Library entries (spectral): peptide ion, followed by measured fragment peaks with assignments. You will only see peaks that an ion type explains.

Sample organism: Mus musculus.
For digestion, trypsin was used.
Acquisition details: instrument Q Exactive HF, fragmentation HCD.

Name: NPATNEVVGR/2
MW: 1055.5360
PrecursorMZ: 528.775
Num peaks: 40
141.102 21 internal PA-CO
145.097 4 internal AT-CO
158.092 8 y1-NH3
169.097 17 internal PA
173.092 5 internal AT
175.119 24 y1
184.108 18 a2
195.076 43 b2-NH3
212.103 52 b2
215.114 7 y2-NH3
216.098 5 internal TN
226.082 4 internal NE-H2O
232.140 39 y2
244.093 7 internal NE
252.134 5 internal PAT-H2O
265.129 15 b3-H2O
266.113 46 b3-NH3
270.145 5 internal PAT
283.140 16 b3
314.182 5 y3-NH3
331.209 52 y3
343.161 5 internal NEV
345.141 5 internal TNE
366.177 7 b4-H2O
367.161 9 b4-NH3
384.187 5 b4
430.277 52 y4
444.210 4 internal TNEV
462.748 17 y9-H2O 2+
471.754 16 y9 2+
541.310 9 y5-H2O
559.320 35 y5
656.336 8 y6-NH3
673.363 44 y6
756.397 7 y7-H2O
757.391 8 y7-NH3
774.410 100 y7
827.435 8 y8-H2O
845.447 52 y8
942.492 4 y9
Match probability: 99%

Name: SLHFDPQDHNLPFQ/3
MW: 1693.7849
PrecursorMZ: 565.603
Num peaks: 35
120.081 43 immonium F
130.050 100 y1-NH3
147.077 82 y1
173.129 13 a2
183.113 6 b2-H2O
183.149 8 internal LP-CO
201.124 86 b2
211.144 7 internal LP
217.134 25 internal PF-CO
245.128 8 internal PF
251.150 3 internal LH
252.108 6 internal HN
257.140 4 internal HF-CO
277.117 5 y2-NH3
285.136 9 internal HF
294.146 14 y2
320.172 22 b3-H2O
338.183 40 b3
341.148 3 internal DPQ
367.137 3 internal DHN
391.197 6 y3
400.162 14 internal HFD
480.222 3 internal DHNL
485.252 5 b4
539.244 16 b9 2+
582.266 10 b5-H2O
587.258 5 b10-H2O 2+
592.250 13 internal PQDHN
596.263 52 b10 2+
600.278 27 b5
644.292 4 b11-NH3 2+
652.808 16 b11 2+
653.306 16 b11 2+ M+1
705.329 11 internal PQDHNL
940.419 9 b8
Match probability: 99%

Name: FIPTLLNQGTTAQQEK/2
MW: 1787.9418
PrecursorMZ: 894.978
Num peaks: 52
120.081 88 immonium F
129.102 51 y1-H2O
130.086 15 y1-NH3
147.113 29 y1
171.113 37 internal PT-CO
181.097 78 internal PT-H2O
187.144 10 internal TL-CO
197.128 7 internal TL-H2O
199.108 59 internal PT
199.180 17 internal LL-CO
200.139 7 internal LN-CO
215.139 11 internal TL
227.175 10 internal LL
228.135 8 internal LN
233.165 100 a2
243.109 7 internal NQ
258.109 7 internal QE
258.145 14 y2-H2O
261.160 20 b2
276.155 13 y2
294.181 91 internal IPT-H2O
312.192 81 internal IPT
386.203 14 y3-H2O
387.188 19 y3-NH3
404.213 17 y3
425.276 31 internal IPTL
431.266 7 a4
441.249 9 b4-H2O
459.267 8 b4
514.263 11 y4-H2O
515.251 12 y4-NH3
532.271 23 y4
554.333 8 b5-H2O
572.342 8 b5
603.310 23 y5
667.380 11 internal PTLLNQ
704.359 25 y6
756.387 20 y14-NH3 2+
764.899 40 y14 2+
805.409 17 y7
845.411 7 y8-NH3
862.426 75 y8
972.475 6 y9-H2O
973.457 24 y9-NH3
990.481 20 y9
1087.502 12 y10-NH3
1104.528 69 y10
1200.593 11 y11-NH3
1217.616 35 y11
1330.689 11 y12
1431.750 11 y13
1528.804 19 y14
Match probability: 99%

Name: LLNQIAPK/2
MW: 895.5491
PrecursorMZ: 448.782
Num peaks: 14
129.102 54 y1-H2O
130.087 27 y1-NH3
147.113 41 y1
199.180 100 a2
226.155 16 y2-H2O
227.176 10 b2
244.165 58 y2
315.203 38 y3
356.193 39 internal LNQ
427.230 24 internal NQIA
428.287 12 y4
556.343 6 y5
670.389 41 y6
783.478 14 y7
Match probability: 99%

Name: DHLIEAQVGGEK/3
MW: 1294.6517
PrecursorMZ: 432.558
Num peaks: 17
129.102 92 y1-H2O
130.086 39 y1-NH3
147.113 78 y1
240.134 15 b4 2+
244.093 16 internal GGE
253.093 83 b2
258.145 17 y2-H2O
300.161 9 y6-H2O 2+
348.165 13 b3-H2O
366.177 100 b3
372.188 9 y4-H2O
390.197 91 y4
479.261 41 b4
489.267 46 y5
600.299 18 y6-NH3
608.301 35 b5
679.343 23 b6
Match probability: 99%